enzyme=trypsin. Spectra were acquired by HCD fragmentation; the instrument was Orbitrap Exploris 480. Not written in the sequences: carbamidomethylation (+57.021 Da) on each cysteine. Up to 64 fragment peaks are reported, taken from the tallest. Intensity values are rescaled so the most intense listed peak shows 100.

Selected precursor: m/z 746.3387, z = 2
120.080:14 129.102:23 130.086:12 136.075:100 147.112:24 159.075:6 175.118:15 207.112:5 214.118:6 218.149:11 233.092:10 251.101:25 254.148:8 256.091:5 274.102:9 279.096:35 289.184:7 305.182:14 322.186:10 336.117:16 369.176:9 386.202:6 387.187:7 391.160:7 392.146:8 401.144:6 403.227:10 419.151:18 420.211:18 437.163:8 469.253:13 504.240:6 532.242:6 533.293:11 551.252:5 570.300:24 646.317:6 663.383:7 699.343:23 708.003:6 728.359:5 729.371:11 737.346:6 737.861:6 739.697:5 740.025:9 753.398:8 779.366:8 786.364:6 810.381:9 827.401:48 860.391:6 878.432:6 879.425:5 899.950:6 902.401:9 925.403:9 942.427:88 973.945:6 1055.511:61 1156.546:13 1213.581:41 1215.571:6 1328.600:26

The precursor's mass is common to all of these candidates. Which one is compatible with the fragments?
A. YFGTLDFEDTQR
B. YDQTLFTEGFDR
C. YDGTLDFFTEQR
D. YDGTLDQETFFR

Choice D, YDGTLDQETFFR. b and y ions matched: 2 for A, 4 for B, 10 for C and 14 for D.

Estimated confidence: confident, 99%
Annotated peaks: 175.118 is y1, 322.186 is y2, 469.253 is y3, 570.300 is y4, 699.343 is y5, 827.401 is y6, 942.427 is y7, 1055.511 is y8, 1156.546 is y9, 1213.581 is y10, 1328.600 is y11, 279.096 is b2, 336.117 is b3, 437.163 is b4, 810.381 is y6-17, 925.403 is y7-17, 419.151 is b4-18, 532.242 is b5-18, 251.101 is a2, 159.075 is int GT, 256.091 is int DGT-18, 274.102 is int DGT, 387.187 is int DGTL, 120.080 is Imm-F, 136.075 is Imm-Y